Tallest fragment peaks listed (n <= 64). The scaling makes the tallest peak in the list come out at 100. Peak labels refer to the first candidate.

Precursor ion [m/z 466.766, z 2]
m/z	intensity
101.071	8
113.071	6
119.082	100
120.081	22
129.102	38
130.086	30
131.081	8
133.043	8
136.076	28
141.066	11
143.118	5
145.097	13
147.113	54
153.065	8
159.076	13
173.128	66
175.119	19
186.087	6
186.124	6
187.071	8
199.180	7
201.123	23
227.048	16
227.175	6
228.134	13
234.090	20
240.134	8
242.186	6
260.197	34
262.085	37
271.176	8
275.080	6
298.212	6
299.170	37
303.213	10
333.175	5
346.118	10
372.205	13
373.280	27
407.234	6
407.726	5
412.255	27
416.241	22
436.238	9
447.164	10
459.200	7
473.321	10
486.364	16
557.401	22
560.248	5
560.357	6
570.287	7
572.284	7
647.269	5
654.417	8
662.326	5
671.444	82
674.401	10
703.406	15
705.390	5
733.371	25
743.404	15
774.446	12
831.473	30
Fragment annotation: 129.102 is y1-18 | 130.086 is y1-17 | 133.043 is imm. C(cam) | 147.113 is y1 | 234.090 is a2 | 242.186 is y2-18 | 260.197 is y2 | 262.085 is b2 | 298.212 is ALL internal | 299.170 is NAL internal | 346.118 is C(cam)NA internal | 373.280 is y3 | 407.726 is y7-17^2 | 412.255 is NALL internal | 416.241 is y7^2 | 447.164 is b4 | 459.200 is C(cam)NAL internal | 486.364 is y4 | 557.401 is y5 | 560.248 is b5 | 654.417 is y6-17 | 671.444 is y6 | 831.473 is y7
Proposed peptides: {"TC(cam)NALLLK": 0.99}
Modifications: carbamidomethylation on C2
Elemental formula: C40H73N11O12S
Theoretical neutral mass: 931.5161 Da
Matched intensity: 48%
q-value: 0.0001
Precursor neutral mass: 931.517 Da
Residues whose order the peaks leave open: none

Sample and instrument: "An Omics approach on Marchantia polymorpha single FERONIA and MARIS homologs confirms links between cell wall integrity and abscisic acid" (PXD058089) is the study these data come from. Biological source: Marchantia polymorpha. The sample: run type: fraction series; material: thallus with rhizoids; pooled conditions: Tak-1, Tak-2, Mpfer-1, Mpmri-1; extract: strong cation exchange fractionation; fraction: SCX fraction 6. The sample was digested using trypsin. MS/MS on Q Exactive Plus, fragmentation by HCD.